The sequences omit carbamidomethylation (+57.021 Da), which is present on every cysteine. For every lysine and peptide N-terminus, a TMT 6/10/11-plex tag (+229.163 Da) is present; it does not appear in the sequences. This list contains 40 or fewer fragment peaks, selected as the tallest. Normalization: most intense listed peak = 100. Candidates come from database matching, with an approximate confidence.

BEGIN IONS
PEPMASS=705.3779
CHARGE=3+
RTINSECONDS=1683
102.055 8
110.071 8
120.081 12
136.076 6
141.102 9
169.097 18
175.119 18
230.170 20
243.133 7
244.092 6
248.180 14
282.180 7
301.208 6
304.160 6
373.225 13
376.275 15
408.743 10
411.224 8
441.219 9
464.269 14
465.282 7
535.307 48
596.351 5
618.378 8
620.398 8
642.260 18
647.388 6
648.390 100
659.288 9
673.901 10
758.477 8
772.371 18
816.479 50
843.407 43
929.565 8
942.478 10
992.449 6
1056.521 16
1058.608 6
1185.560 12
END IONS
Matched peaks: immonium E at 102.06 | immonium H at 110.07 | immonium Y at 136.08 | PA-CO internal at 141.10 | PA internal at 169.10 | y(1) at 175.12 | whole tag at 230.17 | LE internal at 243.13 | EN internal at 244.09 | ALP internal at 282.18 | b(1) at 301.21 | y(2) at 304.16 | PALE internal at 411.22 | y(3) at 441.22 | b(2) at 464.27 | b(3) at 535.31 | a(4) at 620.40 | y(4)-NH3 at 642.26 | b(4) at 648.39 | y(4) at 659.29 | y(5) at 772.37 | b(6) at 816.48 | y(6) at 843.41 | b(7) at 929.57 | y(7) at 942.48 | y(8) at 1056.52 | b(8) at 1058.61 | y(9) at 1185.56
Best candidate: AYALPALENVALW[+31.9898]HER
ID confidence: good, 90%
Modifications: dioxidation on W13
Monoisotopic mass: 2113.1159 Da
Precursor error: -1.9 ppm
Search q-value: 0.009
Observed mass: 2113.112 Da

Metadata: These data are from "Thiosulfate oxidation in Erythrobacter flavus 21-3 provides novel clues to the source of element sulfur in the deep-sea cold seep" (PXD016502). organism=Qipengyuania flava. The study asks how the cold-seep bacterium Erythrobacter flavus 21-3, which lacks the Sox complex, oxidises thiosulfate and makes zero-valent sulfur. TMT proteomics compared cells grown in 2216E medium with or without 40 mM thiosulfate, harvested at 18 h and 36 h, in three biological replicates. Candidate genes were then tested with knockout mutants. Conditions of this sample: strain: 21-3; genome: CP032228; material: cells; genotype: wild type; medium: 2216E marine broth in artificial seawater. The proteins had been digested by trypsin. Tandem mass spectra were obtained on Q Exactive Plus by means of HCD fragmentation.